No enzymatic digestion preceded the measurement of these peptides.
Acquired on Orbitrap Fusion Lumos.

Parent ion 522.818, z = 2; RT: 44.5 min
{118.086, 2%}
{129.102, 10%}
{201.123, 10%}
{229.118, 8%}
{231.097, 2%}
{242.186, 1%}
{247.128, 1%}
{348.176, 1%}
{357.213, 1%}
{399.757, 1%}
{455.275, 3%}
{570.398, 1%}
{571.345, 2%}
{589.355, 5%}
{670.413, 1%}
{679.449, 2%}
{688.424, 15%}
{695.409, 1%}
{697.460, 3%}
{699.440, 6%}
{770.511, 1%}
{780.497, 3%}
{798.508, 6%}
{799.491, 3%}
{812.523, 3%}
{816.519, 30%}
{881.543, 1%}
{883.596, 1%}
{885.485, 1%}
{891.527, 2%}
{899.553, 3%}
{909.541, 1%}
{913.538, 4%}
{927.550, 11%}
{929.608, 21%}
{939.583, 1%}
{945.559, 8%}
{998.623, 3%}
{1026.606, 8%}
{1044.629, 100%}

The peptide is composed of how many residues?
The peptide is 9 residues long.

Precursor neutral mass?
The value is 1043.621 Da, the product of (m/z − 1.00728) and 2.

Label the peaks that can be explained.
| m/z | ion |
|---|---|
| 118.086 | y1 |
| 201.123 | a2 |
| 229.118 | b2 |
| 231.097 | int(TE) |
| 242.186 | int(LK) |
| 247.128 | y2 |
| 348.176 | y3 |
| 357.213 | b3 |
| 399.757 | b7++ |
| 455.275 | b8-H2O++ |
| 571.345 | y5-H2O |
| 589.355 | y5 |
| 670.413 | y6-H2O |
| 679.449 | b6-H2O |
| 688.424 | y6 |
| 697.460 | b6 |
| 770.511 | a7 |
| 780.497 | b7-H2O |
| 798.508 | b7 |
| 799.491 | y7-NH3 |
| 816.519 | y7 |
| 899.553 | a8 |
| 909.541 | b8-H2O |
| 927.550 | b8 |
| 929.608 | y8 |
| 1044.629 | p |

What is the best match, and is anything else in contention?
DLKVKLTEV
Confidence: 99%
Lower-ranked matches: none

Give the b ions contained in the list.
b2, b3, b6, b7 and b8.

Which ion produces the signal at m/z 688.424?
Peak at m/z 688.424, assigned y6: the last 6 residues (VKLTEV), charge 1+.

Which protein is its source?
Something about silencing protein 10 (UTP3, Q9NQZ2), residues 232 to 240.